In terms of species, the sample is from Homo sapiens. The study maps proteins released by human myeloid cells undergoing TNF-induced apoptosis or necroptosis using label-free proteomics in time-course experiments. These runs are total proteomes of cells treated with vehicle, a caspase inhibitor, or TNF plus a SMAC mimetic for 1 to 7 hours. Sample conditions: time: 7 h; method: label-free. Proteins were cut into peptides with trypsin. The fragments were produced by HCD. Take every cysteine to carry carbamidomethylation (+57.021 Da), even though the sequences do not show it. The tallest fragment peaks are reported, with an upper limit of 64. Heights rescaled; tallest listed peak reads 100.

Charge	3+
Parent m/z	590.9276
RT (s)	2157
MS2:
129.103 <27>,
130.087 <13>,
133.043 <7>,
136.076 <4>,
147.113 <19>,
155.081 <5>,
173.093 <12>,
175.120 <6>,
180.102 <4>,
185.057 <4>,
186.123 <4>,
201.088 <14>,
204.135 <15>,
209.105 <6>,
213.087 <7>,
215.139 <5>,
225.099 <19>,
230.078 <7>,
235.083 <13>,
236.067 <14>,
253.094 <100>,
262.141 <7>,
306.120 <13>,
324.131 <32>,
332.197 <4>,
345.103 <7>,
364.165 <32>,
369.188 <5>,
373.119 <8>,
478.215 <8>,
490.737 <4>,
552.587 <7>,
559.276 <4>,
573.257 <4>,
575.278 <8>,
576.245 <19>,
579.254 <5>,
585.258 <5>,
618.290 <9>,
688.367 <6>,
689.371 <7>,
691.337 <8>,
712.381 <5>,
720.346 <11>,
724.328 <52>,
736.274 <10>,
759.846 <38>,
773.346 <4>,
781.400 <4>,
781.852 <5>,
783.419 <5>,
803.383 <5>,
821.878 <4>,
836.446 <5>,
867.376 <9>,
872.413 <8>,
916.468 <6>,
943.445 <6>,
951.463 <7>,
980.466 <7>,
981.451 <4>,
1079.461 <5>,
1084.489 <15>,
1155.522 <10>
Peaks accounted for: 147.11 y1, 204.14 y2, 364.17 y3, 576.25 y5, 736.27 y6, 1079.46 y9, 618.29 y10(2+), 724.33 y12(2+), 759.85 y13(2+), 552.59 y14(3+), 253.09 b2, 324.13 b3, 129.10 y1-H2O, 130.09 y1-NH3, 186.12 y2-H2O, 235.08 b2-H2O, 306.12 b3-H2O, 225.10 a2, 585.26 p-NH3(3+), 209.11 internal-HA, 213.09 internal-PD, 369.19 internal-PDR, 373.12 internal-CPD, 712.38 internal-PDRPFV, 133.04 immonium C(cam)
Match: DHAPDRPFVCPDCGK
Estimated confidence: 99%
Formula: C74H111N23O24S2; Theoretical neutral mass: 1769.7614 Da; Error: -0.2 ppm; Matched intensity: 64%; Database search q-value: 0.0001; Protein match: DNA-binding protein REPIN1 (REPIN1, Q9BWE0); Residues: 452-466; Species: Homo sapiens; Observed mass: 1769.761 Da; Order not fixed by the main ion series: P4-D5, P7-V9, P11-D12